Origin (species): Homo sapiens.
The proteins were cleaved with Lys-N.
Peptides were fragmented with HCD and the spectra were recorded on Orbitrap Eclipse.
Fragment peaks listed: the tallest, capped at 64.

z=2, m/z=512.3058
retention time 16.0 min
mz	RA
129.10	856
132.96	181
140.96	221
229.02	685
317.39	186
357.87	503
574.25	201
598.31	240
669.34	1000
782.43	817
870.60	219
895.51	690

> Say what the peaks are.
598.31 -> y5; 669.34 -> y6; 782.43 -> y7; 895.51 -> y8

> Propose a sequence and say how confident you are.
1. KLIAQGRHT, 0.99

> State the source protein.
Acyl-coenzyme A thioesterase 13 (ACOT13, Q9NPJ3), residues 127 to 135.

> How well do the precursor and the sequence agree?
The calculated m/z is 512.3065, so the error is -1.4 ppm.

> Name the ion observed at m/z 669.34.
It is y6 at m/z 669.34: the last 6 residues (AQGRHT), charge 1+.